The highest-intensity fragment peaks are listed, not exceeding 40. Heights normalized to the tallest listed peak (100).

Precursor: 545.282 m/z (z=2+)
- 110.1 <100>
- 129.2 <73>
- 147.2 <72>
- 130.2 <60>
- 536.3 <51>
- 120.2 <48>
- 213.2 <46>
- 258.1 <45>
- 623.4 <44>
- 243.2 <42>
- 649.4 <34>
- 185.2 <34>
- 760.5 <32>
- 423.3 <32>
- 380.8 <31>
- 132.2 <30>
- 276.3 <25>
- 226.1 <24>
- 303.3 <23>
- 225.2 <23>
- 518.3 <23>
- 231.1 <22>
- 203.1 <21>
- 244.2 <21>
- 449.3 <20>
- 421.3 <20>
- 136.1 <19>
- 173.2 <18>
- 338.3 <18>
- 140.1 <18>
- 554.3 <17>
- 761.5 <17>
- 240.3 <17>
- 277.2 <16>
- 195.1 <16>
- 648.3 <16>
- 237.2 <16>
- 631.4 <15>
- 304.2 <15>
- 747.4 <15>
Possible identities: {"ETVHSIFEK": "high, 99%"}
Modifications: none | Formula: C49H76N12O16 | Calculated monoisotopic mass: 1088.5502 Da | Share of listed intensity explained: 52% | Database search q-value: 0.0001 | Protein match: Neprilysin-1 (100577845, A0A7M7GU97) | Location: 657-665
Fragment ions: 110.1 [imm. H], 120.2 [imm. F], 129.2 [y1-H2O], 147.2 [y1], 203.1 [a2], 213.2 [b2-H2O], 231.1 [b2], 276.3 [y2], 380.8 [y6++], 423.3 [y3], 449.3 [b4-H2O], 554.3 [b5], 623.4 [y5], 649.4 [b6-H2O], 760.5 [y6], 761.5 [y6 M+1]

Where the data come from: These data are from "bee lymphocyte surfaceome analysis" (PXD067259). The biological material was derived from Apis mellifera. Recorded for this sample: material: hemocytes; extract: cell-surface tryptic shaving peptides. The digest was prepared with trypsin. Acquired on Orbitrap Exploris 240 with HCD. Expect fragment mass errors of up to 0.5 m/z.